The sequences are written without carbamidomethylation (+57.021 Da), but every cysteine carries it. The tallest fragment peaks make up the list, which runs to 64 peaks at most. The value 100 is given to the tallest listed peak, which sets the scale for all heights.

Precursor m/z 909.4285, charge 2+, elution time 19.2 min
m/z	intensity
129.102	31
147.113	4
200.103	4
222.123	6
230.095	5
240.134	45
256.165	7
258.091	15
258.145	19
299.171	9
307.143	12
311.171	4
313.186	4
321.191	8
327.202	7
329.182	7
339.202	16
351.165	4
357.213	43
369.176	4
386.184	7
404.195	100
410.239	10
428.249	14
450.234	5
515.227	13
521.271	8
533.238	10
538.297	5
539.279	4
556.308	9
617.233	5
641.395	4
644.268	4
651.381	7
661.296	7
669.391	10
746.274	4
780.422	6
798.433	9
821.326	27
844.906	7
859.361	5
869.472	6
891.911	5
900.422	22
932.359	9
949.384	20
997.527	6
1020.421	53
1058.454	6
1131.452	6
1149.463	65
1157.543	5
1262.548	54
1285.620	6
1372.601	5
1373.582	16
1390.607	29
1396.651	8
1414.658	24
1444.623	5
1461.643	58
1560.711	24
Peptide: EKVAQLEAQCQEPCK
Reliability: 0.99
Modified residues: only the fixed ones | Molecular formula: C74H124N22O27S2 | Precursor error: -1.3 ppm | Matched intensity: 91% | Backbone bonds with an ion: 14 of 14 | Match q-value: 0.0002 | Source protein: Fibrinogen gamma chain (FGG, P02679) | Observed mass: 1816.842 Da
Fragment annotation:
y1	147.11
y2	307.14
y3	404.20
y4	533.24
y5	661.30
y6	821.33
y7	949.38
y8	1020.42
y9	1149.46
y10	1262.55
y11	1390.61
y12	1461.64
y13	1560.71
y14²⁺	844.91
b2	258.15
b3	357.21
b4	428.25
b5	556.31
b6	669.39
b7	798.43
b8	869.47
b9	997.53
b11	1285.62
b12	1414.66
y1-H2O	129.10
y3-H2O	386.18
y4-H2O	515.23
y5-NH3	644.27
y7-NH3	932.36
y9-H2O	1131.45
y11-H2O	1372.60
y11-NH3	1373.58
y12-NH3	1444.62
b2-H2O	240.13
b3-H2O	339.20
b4-H2O	410.24
b5-H2O	538.30
b5-NH3	539.28
b6-H2O	651.38
b7-H2O	780.42
b12-H2O	1396.65
a6	641.40
p-H2O²⁺	900.42
int. AQ	200.10
int. PC-CO	230.10
int. PC	258.09
int. VAQ	299.17
int. AQL	313.19

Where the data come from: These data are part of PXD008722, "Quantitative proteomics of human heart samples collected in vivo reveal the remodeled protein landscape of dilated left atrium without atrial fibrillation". Taxon: Homo sapiens. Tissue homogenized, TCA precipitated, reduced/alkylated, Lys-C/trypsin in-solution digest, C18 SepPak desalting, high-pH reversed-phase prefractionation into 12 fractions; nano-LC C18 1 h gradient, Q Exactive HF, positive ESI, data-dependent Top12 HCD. Sample details: material: right atrium biopsy; clinical group: mitral valve regurgitation; fraction: 11. Digestion was done with trypsin. Note that fragmentation was by HCD.